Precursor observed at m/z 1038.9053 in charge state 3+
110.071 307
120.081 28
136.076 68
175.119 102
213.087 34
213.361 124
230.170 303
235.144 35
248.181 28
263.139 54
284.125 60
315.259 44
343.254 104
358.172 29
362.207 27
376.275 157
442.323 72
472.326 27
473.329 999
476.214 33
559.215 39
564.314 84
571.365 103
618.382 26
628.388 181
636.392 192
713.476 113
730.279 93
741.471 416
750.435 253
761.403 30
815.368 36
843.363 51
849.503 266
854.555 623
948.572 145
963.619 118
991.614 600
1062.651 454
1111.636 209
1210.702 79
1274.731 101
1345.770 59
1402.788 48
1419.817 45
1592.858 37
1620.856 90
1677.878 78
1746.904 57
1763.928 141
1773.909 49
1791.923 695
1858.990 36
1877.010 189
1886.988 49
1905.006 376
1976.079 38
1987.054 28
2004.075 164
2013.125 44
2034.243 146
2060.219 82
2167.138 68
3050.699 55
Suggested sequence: (+229.16)-LVEGILHAPDAGW(+31.99)GNLVYVVNYPK(+229.16)
Reliability: fairly confident, 90%
Mods: a TMT 6/10/11-plex tag on the N-terminus, dioxidation on W13 and a TMT 6/10/11-plex tag on K24
Calculated mass: 3113.6956 Da
Explained intensity: 88%
Observed mass: 3113.694 Da
Residues whose order the peaks leave open: P9-D10
Identified fragments:
110.071 307 immonium H
120.081 28 unknown
136.076 68 immonium Y
175.119 102 unknown
213.087 34 int PD
213.361 124 unknown
230.170 303 whole tag
235.144 35 int VY-CO
248.181 28 unknown
263.139 54 int VY
284.125 60 int APD
315.259 44 a1
343.254 104 b1
358.172 29 unknown
362.207 27 int VYV
376.275 157 y1
442.323 72 b2
472.326 27 unknown
473.329 999 y2
476.214 33 unknown
559.215 39 int PDAGW(+31.99)
564.314 84 unknown
571.365 103 b3
618.382 26 y3-H2O
628.388 181 b4
636.392 192 y3
713.476 113 a5
730.279 93 unknown
741.471 416 b5
750.435 253 y4
761.403 30 unknown
815.368 36 unknown
843.363 51 unknown
849.503 266 y5
854.555 623 b6
948.572 145 y6
963.619 118 a7
991.614 600 b7
1062.651 454 b8
1111.636 209 y7
1210.702 79 y8
1274.731 101 b10
1345.770 59 b11
1402.788 48 b12
1419.817 45 unknown
1592.858 37 a13
1620.856 90 b13
1677.878 78 b14
1746.904 57 unknown
1763.928 141 a15
1773.909 49 b15-H2O
1791.923 695 b15
1858.990 36 unknown
1877.010 189 a16
1886.988 49 b16-H2O
1905.006 376 b16
1976.079 38 a17
1987.054 28 b17-NH3
2004.075 164 b17
2013.125 44 unknown
2034.243 146 unknown
2060.219 82 unknown
2167.138 68 b18
3050.699 55 unknown

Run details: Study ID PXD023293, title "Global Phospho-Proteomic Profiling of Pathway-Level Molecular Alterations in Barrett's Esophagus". The sample analysed here came from Homo sapiens. Sample details: material: esophageal biopsy; multiplexed: Barrett's esophagus, paired adjacent normal and non-Barrett's control biopsies. Proteins were cut into peptides with trypsin. Which instrument? Q Exactive HF-X. Fragment peaks have been charge-reduced to 1+ wherever their charge could be determined.